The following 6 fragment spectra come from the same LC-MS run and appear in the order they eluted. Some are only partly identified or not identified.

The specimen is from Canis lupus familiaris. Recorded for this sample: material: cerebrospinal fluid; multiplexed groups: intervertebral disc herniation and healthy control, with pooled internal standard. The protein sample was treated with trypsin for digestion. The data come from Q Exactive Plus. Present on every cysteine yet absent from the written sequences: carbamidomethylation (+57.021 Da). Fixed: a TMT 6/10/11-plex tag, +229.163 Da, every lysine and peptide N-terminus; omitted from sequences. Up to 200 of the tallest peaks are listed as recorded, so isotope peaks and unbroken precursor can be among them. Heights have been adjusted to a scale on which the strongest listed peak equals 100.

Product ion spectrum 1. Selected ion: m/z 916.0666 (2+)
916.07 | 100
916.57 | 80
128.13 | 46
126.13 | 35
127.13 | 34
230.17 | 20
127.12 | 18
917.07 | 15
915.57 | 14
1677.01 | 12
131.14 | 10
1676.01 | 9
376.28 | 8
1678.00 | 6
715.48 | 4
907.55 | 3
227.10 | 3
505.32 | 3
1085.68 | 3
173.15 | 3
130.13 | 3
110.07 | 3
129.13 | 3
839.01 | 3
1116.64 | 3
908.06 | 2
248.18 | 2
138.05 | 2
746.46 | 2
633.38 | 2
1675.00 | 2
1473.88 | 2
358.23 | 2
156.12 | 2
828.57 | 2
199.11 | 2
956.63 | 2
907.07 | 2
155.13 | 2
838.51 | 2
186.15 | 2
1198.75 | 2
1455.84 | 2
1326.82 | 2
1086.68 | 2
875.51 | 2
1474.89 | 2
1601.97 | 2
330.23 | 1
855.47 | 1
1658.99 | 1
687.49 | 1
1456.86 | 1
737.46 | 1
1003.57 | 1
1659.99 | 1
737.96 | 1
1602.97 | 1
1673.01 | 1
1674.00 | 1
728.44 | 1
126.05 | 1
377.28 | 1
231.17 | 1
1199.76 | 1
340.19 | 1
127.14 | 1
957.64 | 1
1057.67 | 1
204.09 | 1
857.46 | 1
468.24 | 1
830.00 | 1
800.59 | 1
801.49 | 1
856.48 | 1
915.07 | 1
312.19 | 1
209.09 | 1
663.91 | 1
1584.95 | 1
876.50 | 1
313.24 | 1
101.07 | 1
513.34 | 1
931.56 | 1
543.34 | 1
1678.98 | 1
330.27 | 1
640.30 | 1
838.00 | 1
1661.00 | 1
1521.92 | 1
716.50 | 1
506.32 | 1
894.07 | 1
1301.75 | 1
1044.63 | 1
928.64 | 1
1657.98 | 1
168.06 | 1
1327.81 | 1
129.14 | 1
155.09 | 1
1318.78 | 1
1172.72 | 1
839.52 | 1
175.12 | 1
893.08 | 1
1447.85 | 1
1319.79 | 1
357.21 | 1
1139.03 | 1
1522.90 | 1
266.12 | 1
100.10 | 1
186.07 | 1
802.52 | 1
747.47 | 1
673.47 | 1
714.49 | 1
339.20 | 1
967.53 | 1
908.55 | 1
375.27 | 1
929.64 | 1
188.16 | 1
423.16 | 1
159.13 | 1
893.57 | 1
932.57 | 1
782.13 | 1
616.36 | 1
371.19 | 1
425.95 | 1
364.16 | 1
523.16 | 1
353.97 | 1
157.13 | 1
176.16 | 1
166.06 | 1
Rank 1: QKLQELQEK
How sure: firm, 99%
Matched peaks:
Imm-Q: 101.07
reporter ion: 126.13
reporter ion: 127.12
reporter ion: 127.13
reporter ion: 128.13
reporter ion: 129.13
reporter ion: 129.14
reporter ion: 130.13
reporter ion: 131.14
cleaved tag: 230.17
cleaved tag isotope: 231.17
a1: 330.23
b1: 358.23
internal LQE: 371.19
y1: 376.28
y1 isotope: 377.28
y2: 505.32
y2 isotope: 506.32
b5++: 543.34
y3-NH3: 616.36
y3: 633.38
b7++: 663.91
a2: 687.49
b2: 715.48
b8++: 728.44
y8++: 737.46
y8++ isotope: 737.96
y4: 746.46
y4 isotope: 747.47
a3: 800.59
b3: 828.57
y5: 875.51
parent-H2O++: 907.07
parent-NH3++: 907.55
parent-NH3++ isotope: 908.06
parent++: 916.07
parent++ isotope: 916.57
parent++ 2nd isotope: 917.07
a4: 928.64
a4 isotope: 929.64
b4: 956.63
b4 isotope: 957.64
y6: 1003.57
a5: 1057.67
b5: 1085.68
b5 isotope: 1086.68
y7: 1116.64
b6: 1198.75
b6 isotope: 1199.76
b7: 1326.82
b7 isotope: 1327.81
b8: 1455.84
b8 isotope: 1456.86
y8: 1473.88
y8 isotope: 1474.89

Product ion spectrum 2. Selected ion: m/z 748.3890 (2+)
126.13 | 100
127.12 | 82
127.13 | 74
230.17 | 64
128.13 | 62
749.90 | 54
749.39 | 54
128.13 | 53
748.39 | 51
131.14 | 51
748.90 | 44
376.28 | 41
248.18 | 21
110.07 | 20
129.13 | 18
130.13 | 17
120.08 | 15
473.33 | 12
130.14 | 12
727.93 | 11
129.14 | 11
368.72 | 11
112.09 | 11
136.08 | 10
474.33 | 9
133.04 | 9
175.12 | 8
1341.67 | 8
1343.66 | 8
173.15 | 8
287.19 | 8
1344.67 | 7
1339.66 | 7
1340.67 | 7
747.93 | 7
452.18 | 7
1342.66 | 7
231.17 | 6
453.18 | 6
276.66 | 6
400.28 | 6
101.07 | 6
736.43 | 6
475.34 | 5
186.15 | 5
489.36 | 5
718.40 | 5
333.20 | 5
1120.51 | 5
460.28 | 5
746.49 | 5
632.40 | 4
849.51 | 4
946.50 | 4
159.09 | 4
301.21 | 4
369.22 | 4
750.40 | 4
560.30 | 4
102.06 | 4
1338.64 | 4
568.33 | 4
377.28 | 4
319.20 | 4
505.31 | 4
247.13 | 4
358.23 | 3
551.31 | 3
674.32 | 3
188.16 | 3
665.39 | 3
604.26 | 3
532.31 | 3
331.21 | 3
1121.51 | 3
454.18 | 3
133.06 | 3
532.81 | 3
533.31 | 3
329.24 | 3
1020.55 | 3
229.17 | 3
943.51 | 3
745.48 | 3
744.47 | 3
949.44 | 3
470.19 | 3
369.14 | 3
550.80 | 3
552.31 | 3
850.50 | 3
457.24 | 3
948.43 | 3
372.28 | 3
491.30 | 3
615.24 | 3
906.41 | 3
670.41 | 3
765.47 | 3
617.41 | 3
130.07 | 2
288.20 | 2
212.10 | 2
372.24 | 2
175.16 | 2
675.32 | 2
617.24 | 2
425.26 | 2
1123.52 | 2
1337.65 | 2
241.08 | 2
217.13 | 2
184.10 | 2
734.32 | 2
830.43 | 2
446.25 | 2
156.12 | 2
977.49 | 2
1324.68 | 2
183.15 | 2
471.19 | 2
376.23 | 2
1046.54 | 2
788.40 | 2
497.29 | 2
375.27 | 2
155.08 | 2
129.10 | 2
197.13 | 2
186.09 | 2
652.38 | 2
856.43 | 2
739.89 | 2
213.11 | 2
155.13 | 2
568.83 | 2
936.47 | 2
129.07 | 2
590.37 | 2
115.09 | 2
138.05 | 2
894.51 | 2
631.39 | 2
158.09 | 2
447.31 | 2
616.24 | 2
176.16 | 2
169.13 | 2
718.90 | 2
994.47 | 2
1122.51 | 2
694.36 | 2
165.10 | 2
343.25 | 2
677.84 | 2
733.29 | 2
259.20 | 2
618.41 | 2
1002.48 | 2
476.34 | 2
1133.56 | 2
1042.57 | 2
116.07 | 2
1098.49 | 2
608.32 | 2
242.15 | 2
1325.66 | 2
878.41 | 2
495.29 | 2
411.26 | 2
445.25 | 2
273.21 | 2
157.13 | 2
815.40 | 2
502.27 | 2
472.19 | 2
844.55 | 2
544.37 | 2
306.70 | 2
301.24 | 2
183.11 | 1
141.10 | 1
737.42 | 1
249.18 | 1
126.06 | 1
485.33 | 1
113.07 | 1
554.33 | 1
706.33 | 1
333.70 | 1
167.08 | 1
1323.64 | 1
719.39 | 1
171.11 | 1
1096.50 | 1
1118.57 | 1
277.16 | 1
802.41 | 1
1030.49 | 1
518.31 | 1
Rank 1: GICWCVDK
How sure: tentative, 60%
Matched peaks:
reporter ion: 126.13
reporter ion: 127.12
reporter ion: 127.13
reporter ion: 128.13
reporter ion: 128.13
reporter ion: 129.13
reporter ion: 129.14
reporter ion: 130.13
reporter ion: 130.14
reporter ion: 131.14
Imm-C(cam): 133.04
Imm-W: 159.09
cleaved tag: 230.17
cleaved tag isotope: 231.17
a1: 259.20
b1: 287.19
a2: 372.28
y1: 376.28
y1 isotope: 377.28
b2: 400.28
y2: 491.30
a3: 532.31
b3: 560.30
y3: 590.37
parent++: 748.39
parent++ isotope: 748.90
b5: 906.41
y5: 936.47
b7: 1120.51
b7 isotope: 1121.51
b7 2nd isotope: 1122.51

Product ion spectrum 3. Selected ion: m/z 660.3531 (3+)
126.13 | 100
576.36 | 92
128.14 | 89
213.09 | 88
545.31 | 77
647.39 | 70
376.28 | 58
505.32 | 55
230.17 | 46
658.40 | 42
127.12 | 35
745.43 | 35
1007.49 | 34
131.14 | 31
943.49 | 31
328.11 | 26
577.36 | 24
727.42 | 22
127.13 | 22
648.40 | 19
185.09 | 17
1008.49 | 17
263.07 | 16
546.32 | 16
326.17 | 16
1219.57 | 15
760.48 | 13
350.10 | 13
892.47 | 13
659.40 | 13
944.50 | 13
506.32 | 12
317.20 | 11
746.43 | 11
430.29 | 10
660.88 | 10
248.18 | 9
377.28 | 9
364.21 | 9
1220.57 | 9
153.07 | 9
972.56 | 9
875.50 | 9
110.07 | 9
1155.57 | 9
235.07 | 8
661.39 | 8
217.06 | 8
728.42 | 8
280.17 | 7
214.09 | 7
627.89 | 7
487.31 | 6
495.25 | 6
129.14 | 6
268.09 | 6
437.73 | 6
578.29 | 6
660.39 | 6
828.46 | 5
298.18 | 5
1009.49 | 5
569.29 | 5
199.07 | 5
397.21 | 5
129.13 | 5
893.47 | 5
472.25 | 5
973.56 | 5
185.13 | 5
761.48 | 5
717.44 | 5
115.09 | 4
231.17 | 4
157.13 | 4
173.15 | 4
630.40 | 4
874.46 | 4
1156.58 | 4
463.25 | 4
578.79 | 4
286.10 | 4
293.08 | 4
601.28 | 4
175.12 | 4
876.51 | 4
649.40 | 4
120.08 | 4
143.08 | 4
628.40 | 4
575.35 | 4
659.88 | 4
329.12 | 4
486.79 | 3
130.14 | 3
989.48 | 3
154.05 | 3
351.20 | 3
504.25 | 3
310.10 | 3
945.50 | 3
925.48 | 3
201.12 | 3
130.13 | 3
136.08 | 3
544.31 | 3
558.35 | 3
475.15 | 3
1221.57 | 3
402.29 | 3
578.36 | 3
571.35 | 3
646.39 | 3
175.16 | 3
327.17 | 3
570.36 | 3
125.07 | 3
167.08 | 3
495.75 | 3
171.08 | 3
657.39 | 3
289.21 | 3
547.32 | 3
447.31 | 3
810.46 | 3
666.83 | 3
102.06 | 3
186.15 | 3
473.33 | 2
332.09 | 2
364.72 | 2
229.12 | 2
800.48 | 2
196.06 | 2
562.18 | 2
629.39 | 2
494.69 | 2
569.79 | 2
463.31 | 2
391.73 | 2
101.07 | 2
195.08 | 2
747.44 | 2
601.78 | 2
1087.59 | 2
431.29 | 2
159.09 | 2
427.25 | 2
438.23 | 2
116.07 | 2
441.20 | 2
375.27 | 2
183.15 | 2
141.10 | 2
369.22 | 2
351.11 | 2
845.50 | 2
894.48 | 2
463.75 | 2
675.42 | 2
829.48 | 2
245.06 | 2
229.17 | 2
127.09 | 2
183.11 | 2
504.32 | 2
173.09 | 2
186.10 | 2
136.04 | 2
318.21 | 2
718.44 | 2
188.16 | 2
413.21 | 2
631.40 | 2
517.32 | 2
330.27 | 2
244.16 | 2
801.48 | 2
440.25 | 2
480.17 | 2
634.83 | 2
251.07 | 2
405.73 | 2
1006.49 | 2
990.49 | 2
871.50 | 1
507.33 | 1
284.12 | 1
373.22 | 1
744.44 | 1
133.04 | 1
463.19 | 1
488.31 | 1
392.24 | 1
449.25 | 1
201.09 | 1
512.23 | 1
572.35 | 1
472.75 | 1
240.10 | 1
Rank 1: SLDLSM(ox)DPDLAAEK
How sure: firm, 99%
Matched peaks:
Imm-E: 102.06
internal AA-CO: 115.09
reporter ion: 126.13
reporter ion: 127.12
reporter ion: 127.13
reporter ion: 128.14
reporter ion: 129.13
reporter ion: 129.14
reporter ion: 130.13
reporter ion: 130.14
reporter ion: 131.14
internal AA: 143.08
internal LA-CO: 157.13
internal AE-CO: 173.09
internal LS-H2O: 183.11
internal DP-CO: 185.09
internal LA: 185.13
internal DP-CO isotope: 186.10
internal AE: 201.09
internal LS: 201.12
internal DP: 213.09
internal DP isotope: 214.09
internal SM(ox)-H2O: 217.06
internal LD: 229.12
cleaved tag: 230.17
cleaved tag isotope: 231.17
internal SM(ox): 235.07
y2-H2O++: 244.16
internal M(ox)D: 263.07
y3-NH3++: 280.17
a1: 289.21
b1: 317.20
b1 isotope: 318.21
internal PDL: 326.17
internal PDL isotope: 327.17
internal DPD: 328.11
internal DPD isotope: 329.12
internal SM(ox)D-H2O: 332.09
internal SM(ox)D: 350.10
internal SM(ox)D isotope: 351.11
y1: 376.28
y1 isotope: 377.28
internal PDLA: 397.21
a2: 402.29
b2: 430.29
b2 isotope: 431.29
internal DPDL: 441.20
internal DLSM(ox): 463.19
internal M(ox)DPD: 475.15
y7++: 486.79
y2-H2O: 487.31
y2-H2O isotope: 488.31
y2: 505.32
y2 isotope: 506.32
y2 2nd isotope: 507.33
a3: 517.32
b3: 545.31
b3 isotope: 546.32
b3 2nd isotope: 547.32
y3-H2O: 558.35
y3: 576.36
y3 isotope: 577.36
y3 2nd isotope: 578.36
y4-H2O: 629.39
a4: 630.40
y4: 647.39
y4 isotope: 648.40
y4 2nd isotope: 649.40
b4: 658.40
b4 isotope: 659.40
a5: 717.44
a5 isotope: 718.44
b5-H2O: 727.42
b5-H2O isotope: 728.42
b5: 745.43
b5 isotope: 746.43
b5 2nd isotope: 747.44
y5: 760.48
y5 isotope: 761.48
b6-CH4SO: 828.46
b6-CH4SO isotope: 829.48
b6-H2O: 874.46
y6: 875.50
y6 isotope: 876.51
b6: 892.47
b6 isotope: 893.47
b6 2nd isotope: 894.48
b7-CH4SO: 943.49
b7-CH4SO isotope: 944.50
b7-CH4SO 2nd isotope: 945.50
y7: 972.56
y7 isotope: 973.56
b7-H2O: 989.48
b7-H2O isotope: 990.49
b7: 1007.49
b7 isotope: 1008.49
b7 2nd isotope: 1009.49
y8: 1087.59
b9-CH4SO: 1155.57
b9-CH4SO isotope: 1156.58
b9: 1219.57
b9 isotope: 1220.57
b9 2nd isotope: 1221.57

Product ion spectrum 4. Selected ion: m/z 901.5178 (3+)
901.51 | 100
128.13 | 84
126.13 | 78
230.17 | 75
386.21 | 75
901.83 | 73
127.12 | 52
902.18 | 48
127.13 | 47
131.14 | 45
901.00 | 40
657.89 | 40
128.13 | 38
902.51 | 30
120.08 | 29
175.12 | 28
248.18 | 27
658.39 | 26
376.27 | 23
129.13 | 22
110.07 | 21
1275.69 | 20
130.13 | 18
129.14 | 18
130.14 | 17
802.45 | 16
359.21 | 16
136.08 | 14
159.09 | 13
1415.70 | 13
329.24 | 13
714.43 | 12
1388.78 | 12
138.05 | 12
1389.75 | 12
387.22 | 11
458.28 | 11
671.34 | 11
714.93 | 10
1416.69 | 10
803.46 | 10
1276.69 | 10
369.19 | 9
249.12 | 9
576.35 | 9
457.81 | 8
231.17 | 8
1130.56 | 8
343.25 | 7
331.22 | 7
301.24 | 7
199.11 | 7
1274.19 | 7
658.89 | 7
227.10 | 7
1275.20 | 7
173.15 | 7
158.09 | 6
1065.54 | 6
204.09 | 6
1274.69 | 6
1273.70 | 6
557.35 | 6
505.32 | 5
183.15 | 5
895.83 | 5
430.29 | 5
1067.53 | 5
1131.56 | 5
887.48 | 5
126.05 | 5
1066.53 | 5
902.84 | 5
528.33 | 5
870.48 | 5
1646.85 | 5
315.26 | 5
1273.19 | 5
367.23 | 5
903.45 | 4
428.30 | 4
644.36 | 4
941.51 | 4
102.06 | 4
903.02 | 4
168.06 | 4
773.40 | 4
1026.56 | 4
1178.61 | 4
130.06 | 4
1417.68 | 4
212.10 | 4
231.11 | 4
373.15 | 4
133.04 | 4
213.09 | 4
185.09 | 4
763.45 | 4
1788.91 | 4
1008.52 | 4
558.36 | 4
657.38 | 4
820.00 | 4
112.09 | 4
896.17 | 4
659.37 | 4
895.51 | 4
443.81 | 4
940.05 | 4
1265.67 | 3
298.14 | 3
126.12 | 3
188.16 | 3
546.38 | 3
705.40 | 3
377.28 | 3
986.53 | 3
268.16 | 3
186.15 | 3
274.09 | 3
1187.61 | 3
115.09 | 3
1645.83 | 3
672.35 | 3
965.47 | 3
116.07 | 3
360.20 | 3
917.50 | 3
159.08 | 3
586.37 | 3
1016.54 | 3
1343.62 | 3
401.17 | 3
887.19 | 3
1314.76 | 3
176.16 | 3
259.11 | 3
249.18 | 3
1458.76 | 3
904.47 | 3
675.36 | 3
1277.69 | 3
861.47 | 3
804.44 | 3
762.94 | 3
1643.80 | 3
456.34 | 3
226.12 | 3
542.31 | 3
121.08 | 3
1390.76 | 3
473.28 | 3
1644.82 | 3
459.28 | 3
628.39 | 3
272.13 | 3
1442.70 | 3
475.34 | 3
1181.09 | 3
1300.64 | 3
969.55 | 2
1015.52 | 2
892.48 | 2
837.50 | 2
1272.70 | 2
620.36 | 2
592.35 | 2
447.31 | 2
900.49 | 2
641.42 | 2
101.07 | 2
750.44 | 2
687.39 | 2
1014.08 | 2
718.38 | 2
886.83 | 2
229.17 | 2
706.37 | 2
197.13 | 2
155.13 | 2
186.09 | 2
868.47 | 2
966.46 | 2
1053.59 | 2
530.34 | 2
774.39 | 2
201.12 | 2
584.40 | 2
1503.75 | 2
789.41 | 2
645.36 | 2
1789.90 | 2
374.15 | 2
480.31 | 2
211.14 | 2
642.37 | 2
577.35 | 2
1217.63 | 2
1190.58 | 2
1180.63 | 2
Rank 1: VVEKPSTDLPLGTTFWLGQR
How sure: firm, 99%
Matched peaks:
Imm-Q: 101.07
Imm-E: 102.06
Imm-R-NH3: 112.09
Imm-F: 120.08
Imm-F isotope: 121.08
reporter ion: 126.12
reporter ion: 126.13
reporter ion: 127.12
reporter ion: 127.13
reporter ion: 128.13
reporter ion: 128.13
reporter ion: 129.13
reporter ion: 129.14
reporter ion: 130.13
reporter ion: 130.14
reporter ion: 131.14
y1-NH3: 158.09
Imm-W: 159.09
y1: 175.12
cleaved tag: 230.17
cleaved tag isotope: 231.17
internal PLG: 268.16
a1: 301.24
b1: 329.24
y3: 360.20
internal PSTD: 401.17
b2: 428.30
b4++: 457.81
y4: 473.28
b3: 557.35
b3 isotope: 558.36
internal VEK: 586.37
b8++: 657.89
b8++ isotope: 658.39
b8++ 2nd isotope: 658.89
y5: 659.37
b9++: 714.43
b9++ isotope: 714.93
b10++: 762.94
y6-NH3: 789.41
parent-H2O+++: 895.51
parent+++: 901.51
b14-H2O++: 940.05
y8: 1008.52
b15-NH3++: 1014.08
y9: 1065.54
y9 isotope: 1066.53
y9 2nd isotope: 1067.53
y10: 1178.61
y11: 1275.69
y11 isotope: 1276.69
y11 2nd isotope: 1277.69
b8: 1314.76
y12: 1388.78
y16: 1788.91
y16 isotope: 1789.90

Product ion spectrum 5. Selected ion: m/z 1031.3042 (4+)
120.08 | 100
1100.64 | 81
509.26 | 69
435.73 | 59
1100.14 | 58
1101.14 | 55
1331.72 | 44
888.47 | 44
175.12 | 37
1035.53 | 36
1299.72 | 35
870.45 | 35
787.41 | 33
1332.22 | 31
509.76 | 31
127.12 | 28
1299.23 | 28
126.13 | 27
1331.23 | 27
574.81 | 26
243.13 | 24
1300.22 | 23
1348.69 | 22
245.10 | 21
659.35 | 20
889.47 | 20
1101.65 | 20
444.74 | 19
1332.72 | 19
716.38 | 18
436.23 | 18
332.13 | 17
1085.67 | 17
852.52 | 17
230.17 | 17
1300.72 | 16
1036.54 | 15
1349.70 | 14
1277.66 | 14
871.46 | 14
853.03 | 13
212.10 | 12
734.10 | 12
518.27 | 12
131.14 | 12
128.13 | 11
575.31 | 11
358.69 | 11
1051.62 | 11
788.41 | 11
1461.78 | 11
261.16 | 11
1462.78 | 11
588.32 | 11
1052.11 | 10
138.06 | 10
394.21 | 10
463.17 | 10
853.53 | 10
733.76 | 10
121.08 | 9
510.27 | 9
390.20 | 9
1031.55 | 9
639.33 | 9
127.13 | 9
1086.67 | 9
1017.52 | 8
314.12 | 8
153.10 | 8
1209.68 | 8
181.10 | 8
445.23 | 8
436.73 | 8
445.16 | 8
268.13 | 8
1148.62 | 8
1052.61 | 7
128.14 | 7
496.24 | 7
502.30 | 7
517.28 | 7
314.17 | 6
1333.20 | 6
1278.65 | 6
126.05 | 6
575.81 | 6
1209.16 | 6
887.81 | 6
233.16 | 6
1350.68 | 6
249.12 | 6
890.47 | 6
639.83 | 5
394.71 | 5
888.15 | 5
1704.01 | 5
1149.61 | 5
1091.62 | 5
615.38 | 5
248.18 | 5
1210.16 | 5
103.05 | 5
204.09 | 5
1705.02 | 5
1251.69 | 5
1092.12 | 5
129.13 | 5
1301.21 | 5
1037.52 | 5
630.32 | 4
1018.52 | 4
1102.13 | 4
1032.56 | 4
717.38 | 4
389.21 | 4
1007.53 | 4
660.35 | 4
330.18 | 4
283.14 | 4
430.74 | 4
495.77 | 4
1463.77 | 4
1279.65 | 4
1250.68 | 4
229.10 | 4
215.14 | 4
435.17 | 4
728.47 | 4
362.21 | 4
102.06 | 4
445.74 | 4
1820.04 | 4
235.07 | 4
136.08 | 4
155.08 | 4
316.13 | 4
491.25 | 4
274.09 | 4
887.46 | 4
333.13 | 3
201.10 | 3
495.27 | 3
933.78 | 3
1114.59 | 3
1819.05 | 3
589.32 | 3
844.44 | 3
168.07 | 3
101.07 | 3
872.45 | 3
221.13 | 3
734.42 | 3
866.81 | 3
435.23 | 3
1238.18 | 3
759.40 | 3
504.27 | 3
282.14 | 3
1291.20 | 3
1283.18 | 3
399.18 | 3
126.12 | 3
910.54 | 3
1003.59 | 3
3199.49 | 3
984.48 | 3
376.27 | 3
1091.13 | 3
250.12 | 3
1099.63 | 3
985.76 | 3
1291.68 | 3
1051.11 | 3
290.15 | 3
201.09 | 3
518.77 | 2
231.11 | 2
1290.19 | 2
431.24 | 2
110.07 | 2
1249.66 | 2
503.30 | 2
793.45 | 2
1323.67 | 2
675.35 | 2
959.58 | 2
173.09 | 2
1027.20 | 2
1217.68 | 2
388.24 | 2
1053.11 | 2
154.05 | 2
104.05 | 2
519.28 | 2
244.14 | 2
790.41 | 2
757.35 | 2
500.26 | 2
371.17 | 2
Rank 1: GTEAAGATFLEAIPM(ox)SMPPSVDFNKPFLIIIVDR
How sure: fair, 65%
Close rivals: GTEAAGATFLEAIPMSM(ox)PPSVDFNKPFLIIIVDR [speculative, 35%]
Matched peaks (top candidate):
Imm-E: 102.06
Imm-M: 104.05
Imm-F: 120.08
Imm-F isotope: 121.08
reporter ion: 126.12
reporter ion: 126.13
reporter ion: 127.12
reporter ion: 127.13
reporter ion: 128.13
reporter ion: 128.14
reporter ion: 129.13
reporter ion: 131.14
internal AT-H2O: 155.08
internal AT: 173.09
y1: 175.12
internal EA: 201.09
internal MP-CO: 201.10
internal LE-CO: 215.14
internal TF-CO: 221.13
internal MP: 229.10
cleaved tag: 230.17
internal TF-H2O: 231.11
internal FL-CO: 233.16
internal M(ox)S: 235.07
internal LE: 243.13
internal LE isotope: 244.14
internal PM(ox): 245.10
internal TF: 249.12
internal FL: 261.16
internal PPS: 282.14
y2: 290.15
internal PM(ox)S-H2O: 314.12
internal LEA: 314.17
internal SMP: 316.13
internal PM(ox)S: 332.13
internal PM(ox)S isotope: 333.13
internal TFL: 362.21
b2: 388.24
y3: 389.21
internal FLE: 390.20
internal PM(ox)SM: 463.17
internal TFLE: 491.25
internal PPSVD: 496.24
y4: 502.30
y4 isotope: 503.30
b3: 517.28
b4: 588.32
y5: 615.38
b5: 659.35
b6: 716.38
b6 isotope: 717.38
y6: 728.47
y17+++: 733.76
y17+++ isotope: 734.10
b7: 787.41
b7 isotope: 788.41
y12++: 852.52
y12++ isotope: 853.03
y12++ 2nd isotope: 853.53
b8-H2O: 870.45
b8-H2O isotope: 871.46
y21+++: 887.81
y21+++ isotope: 888.15
b8: 888.47
b8 isotope: 889.47
b8 2nd isotope: 890.47
y14++: 959.58
a9: 1007.53
b9-H2O: 1017.52
b9-H2O isotope: 1018.52
b9: 1035.53
b9 isotope: 1036.54
y16++: 1051.62
y16++ isotope: 1052.11
y16++ 2nd isotope: 1052.61
y16++ 3rd isotope: 1053.11
y9: 1085.67
y9 isotope: 1086.67
y17-H2O++: 1091.13
y17-NH3++: 1091.62
y17-NH3++ isotope: 1092.12
y17++: 1100.14
y17++ isotope: 1100.64
y17++ 2nd isotope: 1101.14
y17++ 3rd isotope: 1101.65
b10: 1148.62
y19++: 1209.16
a11: 1249.66
b11: 1277.66
y21-CH4SO++: 1299.23
y21-CH4SO++ isotope: 1299.72
y21-CH4SO++ 2nd isotope: 1300.22
y21-CH4SO++ 3rd isotope: 1300.72
y21++: 1331.23
y21++ isotope: 1331.72
y21++ 2nd isotope: 1332.22
y21++ 3rd isotope: 1332.72
b12: 1348.69
b12 isotope: 1349.70
b13: 1461.78
b13 isotope: 1462.78
y13: 1819.05
y13 isotope: 1820.04

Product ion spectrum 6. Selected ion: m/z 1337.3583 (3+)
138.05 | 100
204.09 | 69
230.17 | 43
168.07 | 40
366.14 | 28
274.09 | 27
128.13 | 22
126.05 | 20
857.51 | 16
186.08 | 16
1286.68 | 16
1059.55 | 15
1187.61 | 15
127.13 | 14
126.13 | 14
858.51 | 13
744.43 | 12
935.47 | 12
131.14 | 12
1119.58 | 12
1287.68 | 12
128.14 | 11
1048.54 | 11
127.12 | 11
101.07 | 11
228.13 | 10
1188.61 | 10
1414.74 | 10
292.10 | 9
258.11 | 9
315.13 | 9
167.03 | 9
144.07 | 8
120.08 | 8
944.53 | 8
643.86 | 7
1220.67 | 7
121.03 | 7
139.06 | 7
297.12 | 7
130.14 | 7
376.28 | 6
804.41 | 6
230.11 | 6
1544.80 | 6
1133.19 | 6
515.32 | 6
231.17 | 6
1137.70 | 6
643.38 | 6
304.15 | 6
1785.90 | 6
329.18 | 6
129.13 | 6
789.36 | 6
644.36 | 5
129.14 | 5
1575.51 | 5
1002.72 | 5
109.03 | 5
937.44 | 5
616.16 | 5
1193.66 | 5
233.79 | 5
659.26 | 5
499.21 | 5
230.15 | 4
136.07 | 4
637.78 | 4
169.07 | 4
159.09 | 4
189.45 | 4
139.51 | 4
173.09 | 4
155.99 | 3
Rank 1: WVQTLSDQVQEGVLNTQVTQELTALMDETM(ox)K
How sure: tentative, 50%
Close rivals: WVQTLSDQVQEGVLNTQVTQELTALM(ox)DETMK [tentative, 40%]
Matched peaks (top candidate):
Imm-Q: 101.07
reporter ion: 126.13
reporter ion: 127.12
reporter ion: 127.13
reporter ion: 128.13
reporter ion: 128.14
reporter ion: 129.13
reporter ion: 129.14
reporter ion: 130.14
reporter ion: 131.14
Imm-W: 159.09
cleaved tag: 230.17
cleaved tag isotope: 231.17
y1: 376.28
b2: 515.32
b3: 643.38
b4: 744.43
b5: 857.51
b5 isotope: 858.51
y6-CH4SO: 935.47
b6: 944.53
y7-CH4SO: 1048.54
b7: 1059.55
y8-CH4SO: 1119.58
b8: 1187.61
b8 isotope: 1188.61
b9: 1286.68
b9 isotope: 1287.68
b10: 1414.74